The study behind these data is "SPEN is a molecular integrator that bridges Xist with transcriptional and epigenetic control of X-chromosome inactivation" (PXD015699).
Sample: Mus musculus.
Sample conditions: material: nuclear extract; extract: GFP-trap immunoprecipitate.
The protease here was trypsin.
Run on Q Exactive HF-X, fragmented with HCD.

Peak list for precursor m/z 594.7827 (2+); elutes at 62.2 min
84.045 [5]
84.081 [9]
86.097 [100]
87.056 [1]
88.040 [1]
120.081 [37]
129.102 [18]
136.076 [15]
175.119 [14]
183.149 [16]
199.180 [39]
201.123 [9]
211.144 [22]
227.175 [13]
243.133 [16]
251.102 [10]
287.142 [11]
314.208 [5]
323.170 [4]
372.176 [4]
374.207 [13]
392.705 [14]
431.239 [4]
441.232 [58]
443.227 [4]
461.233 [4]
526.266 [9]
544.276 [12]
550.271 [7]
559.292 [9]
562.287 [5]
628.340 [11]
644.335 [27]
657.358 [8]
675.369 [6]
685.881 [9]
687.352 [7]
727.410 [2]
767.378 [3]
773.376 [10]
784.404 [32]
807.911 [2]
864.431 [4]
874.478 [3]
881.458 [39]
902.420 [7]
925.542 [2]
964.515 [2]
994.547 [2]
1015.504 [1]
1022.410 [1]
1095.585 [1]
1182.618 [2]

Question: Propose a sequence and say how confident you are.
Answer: [+42.0106]-MLEEPEAATR
How sure: very high

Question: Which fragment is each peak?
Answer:
y1 175.12
y6 644.34
y7 773.38
y8 902.42
y9 1015.50
b2 287.14
int LEE 372.18
E-H2O immonium 84.05
L/I immonium 86.10

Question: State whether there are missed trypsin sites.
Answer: No.

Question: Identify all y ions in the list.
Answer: y1, y6, y7, y8 and y9.

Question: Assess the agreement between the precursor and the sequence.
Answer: We calculate m/z 594.7819, so the error is +1.4 ppm.

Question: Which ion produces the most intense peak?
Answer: For m/z 86.097, the assignment is L/I immonium: the immonium ion of leucine or isoleucine.